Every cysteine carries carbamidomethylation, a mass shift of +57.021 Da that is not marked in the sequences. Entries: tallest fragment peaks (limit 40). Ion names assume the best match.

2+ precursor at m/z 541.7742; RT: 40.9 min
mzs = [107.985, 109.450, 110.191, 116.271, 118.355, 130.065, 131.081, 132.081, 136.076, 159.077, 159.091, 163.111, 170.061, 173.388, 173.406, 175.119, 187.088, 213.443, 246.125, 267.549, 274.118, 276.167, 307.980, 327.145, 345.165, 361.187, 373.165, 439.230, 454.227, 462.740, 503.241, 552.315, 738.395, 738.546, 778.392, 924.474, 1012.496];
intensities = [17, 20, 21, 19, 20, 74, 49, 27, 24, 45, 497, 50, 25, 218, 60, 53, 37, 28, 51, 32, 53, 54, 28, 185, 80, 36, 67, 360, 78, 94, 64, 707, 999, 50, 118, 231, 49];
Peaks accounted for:
175.119,y1 +R
276.167,y2 +T
439.230,y3 +Y
552.315,y4 +L
738.395,y5 +W
924.474,y6 +W
462.740,y6^2+
159.077,b2 +AS
361.187,y5-NH3^2+
454.227,y6-NH3^2+
327.145,b3-H2O
131.081,a2
246.125,internal SW-CO
274.118,internal SW
373.165,internal WW
136.076,imm(Y)
159.091,imm(W)
ID: ASWWLYTR 99%
Chemical formula: C53H71N13O12; Theoretical neutral mass: 1081.5345 Da; Matched intensity: 78%; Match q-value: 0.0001; Species: Ferrimicrobium acidiphilum

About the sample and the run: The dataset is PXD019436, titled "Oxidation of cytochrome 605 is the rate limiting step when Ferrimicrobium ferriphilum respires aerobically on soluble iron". Species sampled: Ferrimicrobium acidiphilum DSM 19497. Cells lysed in 1% SDS with sonication, reduced with TCEP, alkylated with iodoacetamide, chloroform-methanol precipitated, trypsin digested, SepPak cleaned, basic reverse phase fractionated into 12 fractions; nano C18 LC on Orbitrap Fusion, DDA HCD. Experimental condition: run type: fraction series; strain: DSM 19497; material: cells; fraction: basic reverse phase fraction 02. Digest: trypsin. The measurements used Orbitrap Fusion as the mass spectrometer and HCD for fragmentation.